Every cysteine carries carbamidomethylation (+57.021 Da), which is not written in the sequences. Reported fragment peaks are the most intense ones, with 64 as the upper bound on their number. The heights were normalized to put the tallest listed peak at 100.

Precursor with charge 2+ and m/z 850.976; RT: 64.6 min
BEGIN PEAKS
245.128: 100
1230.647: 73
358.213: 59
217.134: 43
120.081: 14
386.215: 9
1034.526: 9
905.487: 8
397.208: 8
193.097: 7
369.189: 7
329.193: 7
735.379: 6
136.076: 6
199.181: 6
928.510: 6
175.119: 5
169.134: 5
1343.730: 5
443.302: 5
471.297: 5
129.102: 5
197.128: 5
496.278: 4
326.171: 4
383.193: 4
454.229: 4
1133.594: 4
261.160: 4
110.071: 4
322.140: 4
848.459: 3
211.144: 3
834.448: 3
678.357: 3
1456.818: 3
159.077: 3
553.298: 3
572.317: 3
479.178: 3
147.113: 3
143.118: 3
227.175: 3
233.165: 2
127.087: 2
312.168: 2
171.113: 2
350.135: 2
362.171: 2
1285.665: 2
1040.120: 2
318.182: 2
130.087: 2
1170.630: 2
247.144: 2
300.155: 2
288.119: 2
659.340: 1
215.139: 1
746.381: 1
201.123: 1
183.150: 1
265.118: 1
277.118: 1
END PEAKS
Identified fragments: 120.081 [imm. F] | 136.076 [imm. Y] | 143.118 [internal AV-28] | 169.134 [internal PV-28] | 171.113 [internal AV] | 183.150 [internal LP-28] | 197.128 [internal PV] | 199.181 [internal LL-28] | 211.144 [internal LP] | 217.134 [a2] | 227.175 [internal LL] | 233.165 [internal FL-28] | 245.128 [b2] | 261.160 [internal FL] | 300.155 [internal VEA] | 326.171 [internal PVE] | 358.213 [b3] | 369.189 [y4-17] | 386.215 [y4] | 397.208 [internal PVEA] | 443.302 [a4] | 471.297 [b4] | 496.278 [internal PVEAV] | 572.317 [y6] | 659.340 [internal PVEAVY] | 735.379 [y7] | 834.448 [y8] | 905.487 [y9] | 1034.526 [y10] | 1133.594 [y11] | 1230.647 [y12] | 1343.730 [y13] | 1456.818 [y14]
Rank 1: PFLLPVEAVYSVPGRG (0.95)
Modifications: none
Formula: C81H125N19O21
Cleavages seen: 10 of 15
Protein: Elongation factor Tu, mitochondrial (TUFM, P49411)
Residues: 260-275
Taxon: Homo sapiens
Measured neutral mass: 1699.937 Da
Order not fixed by the main ion series: P1-F2, S11-V12, P13-G16

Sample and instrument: The sample was obtained from Homo sapiens. Sample conditions: clinical group: histologically normal; time: adult; material: CD4+ T cells; extract: SDS-PAGE gel protein fractionation; method: gel fractionation, LTQ Orbitrap Velos; fraction: 21. Fragmentation used: HCD.